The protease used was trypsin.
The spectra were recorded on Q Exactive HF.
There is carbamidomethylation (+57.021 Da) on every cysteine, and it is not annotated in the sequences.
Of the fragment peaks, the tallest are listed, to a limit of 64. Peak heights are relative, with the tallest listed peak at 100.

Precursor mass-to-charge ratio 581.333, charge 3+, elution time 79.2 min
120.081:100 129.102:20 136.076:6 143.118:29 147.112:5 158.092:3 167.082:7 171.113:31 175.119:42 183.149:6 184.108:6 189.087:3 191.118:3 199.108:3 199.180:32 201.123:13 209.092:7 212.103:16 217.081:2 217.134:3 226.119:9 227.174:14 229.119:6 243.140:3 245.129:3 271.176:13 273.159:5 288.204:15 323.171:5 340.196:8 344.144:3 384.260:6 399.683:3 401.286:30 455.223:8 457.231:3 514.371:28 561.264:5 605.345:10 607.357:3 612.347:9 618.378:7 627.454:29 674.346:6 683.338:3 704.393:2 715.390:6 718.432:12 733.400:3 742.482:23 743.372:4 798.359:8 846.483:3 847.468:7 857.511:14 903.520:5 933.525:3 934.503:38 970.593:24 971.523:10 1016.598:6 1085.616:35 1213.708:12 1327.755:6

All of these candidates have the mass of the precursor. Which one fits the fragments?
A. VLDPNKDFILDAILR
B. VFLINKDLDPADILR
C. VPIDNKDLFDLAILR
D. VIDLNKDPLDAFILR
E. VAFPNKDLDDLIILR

Select E (VAFPNKDLDDLIILR).

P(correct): 0.99
Fragment assignments:
| m/z | ion |
|---|---|
| 175.12 | y1 |
| 288.20 | y2 |
| 401.29 | y3 |
| 514.37 | y4 |
| 627.45 | y5 |
| 742.48 | y6 |
| 857.51 | y7 |
| 970.59 | y8 |
| 1085.62 | y9 |
| 1213.71 | y10 |
| 607.36 | y10++ |
| 1327.76 | y11 |
| 171.11 | b2 |
| 158.09 | y1-NH3 |
| 271.18 | y2-NH3 |
| 384.26 | y3-NH3 |
| 704.39 | y12-NH3++ |
| 143.12 | a2 |
| 184.11 | int PN-CO |
| 199.18 | int LI-CO |
| 201.12 | int DL-CO |
| 212.10 | int PN |
| 217.13 | int FP-CO |
| 227.17 | int LI |
| 229.12 | int DL |
| 245.13 | int FP |
| 340.20 | int PNK |
| 344.14 | int DLD |
| 455.22 | int PNKD |
| 457.23 | int LDDL |
| 683.34 | int PNKDLD |
| 120.08 | imm. F |